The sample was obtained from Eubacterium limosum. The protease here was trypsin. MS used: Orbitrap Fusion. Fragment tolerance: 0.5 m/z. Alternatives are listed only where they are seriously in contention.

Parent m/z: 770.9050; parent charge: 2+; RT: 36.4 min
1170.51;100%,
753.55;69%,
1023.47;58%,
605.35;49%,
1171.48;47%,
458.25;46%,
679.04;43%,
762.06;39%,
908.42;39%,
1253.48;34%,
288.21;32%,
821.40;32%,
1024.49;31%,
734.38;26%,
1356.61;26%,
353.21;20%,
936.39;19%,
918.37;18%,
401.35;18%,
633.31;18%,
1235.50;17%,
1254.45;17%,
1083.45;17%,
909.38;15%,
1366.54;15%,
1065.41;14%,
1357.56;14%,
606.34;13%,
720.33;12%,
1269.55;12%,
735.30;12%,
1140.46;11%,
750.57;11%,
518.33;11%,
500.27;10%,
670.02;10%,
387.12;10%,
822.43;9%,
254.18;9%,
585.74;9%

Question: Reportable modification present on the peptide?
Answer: No, there is none to report.

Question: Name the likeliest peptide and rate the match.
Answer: AISVFDSSEFGILR
Estimated confidence: 0.99

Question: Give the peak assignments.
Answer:
m/z 288.21: y2
m/z 401.35: y3
m/z 458.25: y4
m/z 605.35: y5
m/z 734.38: y6
m/z 821.40: y7
m/z 908.42: y8
m/z 1023.47: y9
m/z 1170.51: y10
m/z 585.74: y10²⁺
m/z 1269.55: y11
m/z 1356.61: y12
m/z 679.04: y12²⁺
m/z 518.33: b5
m/z 633.31: b6
m/z 720.33: b7
m/z 936.39: b9
m/z 1083.45: b10
m/z 1140.46: b11
m/z 1253.48: b12
m/z 1366.54: b13
m/z 670.02: y12-H2O²⁺
m/z 254.18: b3-H2O
m/z 353.21: b4-H2O
m/z 500.27: b5-H2O
m/z 918.37: b9-H2O
m/z 1065.41: b10-H2O
m/z 1235.50: b12-H2O
m/z 762.06: precursor-H2O²⁺
m/z 606.34: y5 M+1
m/z 735.30: y6 M+1
m/z 822.43: y7 M+1
m/z 909.38: y8 M+1
m/z 1024.49: y9 M+1
m/z 1171.48: y10 M+1
m/z 1254.45: b12 M+1
m/z 1357.56: y12 M+1

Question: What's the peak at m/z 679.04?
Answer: At m/z 679.04: y12²⁺, corresponding to the last 12 residues (SVFDSSEFGILR), charge 2+.

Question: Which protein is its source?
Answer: Amino acid-binding protein (B2M23_18580, A0A0U3FR85), residues 33 to 46; the same sequence is also encoded elsewhere (other genes: 1).

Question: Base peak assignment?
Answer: Peak m/z 1170.51 -> y10: the last 10 residues (FDSSEFGILR), charge 1+.